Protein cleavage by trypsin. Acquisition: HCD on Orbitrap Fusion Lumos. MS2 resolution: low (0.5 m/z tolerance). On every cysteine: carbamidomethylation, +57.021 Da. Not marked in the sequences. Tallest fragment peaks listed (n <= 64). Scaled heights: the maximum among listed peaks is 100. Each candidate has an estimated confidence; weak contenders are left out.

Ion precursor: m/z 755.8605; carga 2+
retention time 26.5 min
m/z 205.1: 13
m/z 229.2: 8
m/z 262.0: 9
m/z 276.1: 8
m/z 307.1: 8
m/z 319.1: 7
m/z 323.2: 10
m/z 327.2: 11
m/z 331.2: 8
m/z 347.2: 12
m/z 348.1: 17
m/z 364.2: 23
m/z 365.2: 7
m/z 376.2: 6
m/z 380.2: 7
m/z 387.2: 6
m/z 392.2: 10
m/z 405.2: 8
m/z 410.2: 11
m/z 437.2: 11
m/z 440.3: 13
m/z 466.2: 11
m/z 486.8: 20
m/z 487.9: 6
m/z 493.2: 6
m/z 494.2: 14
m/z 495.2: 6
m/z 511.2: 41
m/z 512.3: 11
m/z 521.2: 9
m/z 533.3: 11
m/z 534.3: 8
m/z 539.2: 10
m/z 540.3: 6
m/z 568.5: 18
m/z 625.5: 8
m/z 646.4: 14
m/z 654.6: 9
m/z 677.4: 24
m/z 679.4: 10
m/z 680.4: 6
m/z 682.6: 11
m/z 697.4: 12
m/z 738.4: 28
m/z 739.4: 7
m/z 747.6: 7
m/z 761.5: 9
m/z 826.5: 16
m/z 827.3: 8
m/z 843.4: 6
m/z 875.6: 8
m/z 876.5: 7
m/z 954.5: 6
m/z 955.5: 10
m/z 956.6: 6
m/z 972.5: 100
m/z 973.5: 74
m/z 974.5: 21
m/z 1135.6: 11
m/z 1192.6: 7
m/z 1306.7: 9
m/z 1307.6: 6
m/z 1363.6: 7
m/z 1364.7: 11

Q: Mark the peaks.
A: 205.1: b2 | 276.1: y2 | 319.1: b4 | 348.1: a5 | 376.2: b5 | 387.2: y3-H2O | 405.2: y3 | 486.8: y8++ | 511.2: a6 | 521.2: b6-H2O | 533.3: y4 | 539.2: b6 | 568.5: y9++ | 625.5: y11++ | 646.4: y5 | 682.6: y13++ | 761.5: y6 | 875.6: y7 | 954.5: y8-H2O | 955.5: y8-NH3 | 956.6: y8-NH3 isotope | 972.5: y8 | 973.5: y8 isotope | 1135.6: y9 | 1192.6: y10 | 1306.7: y12 | 1307.6: y12 isotope | 1363.6: y13 | 1364.7: b13

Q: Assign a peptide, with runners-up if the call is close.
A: FGGGGYPNDLKEEK
Confidence: 0.99
Competing matches: n/a

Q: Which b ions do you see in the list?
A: b2, b4, b5, b6 and b13.

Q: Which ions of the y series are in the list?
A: y2, y3, y4, y5, y6, y7, y8, y9, y10, y11, y12 and y13.

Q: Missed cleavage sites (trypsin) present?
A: Cleavage did not occur after K11; the total is 1.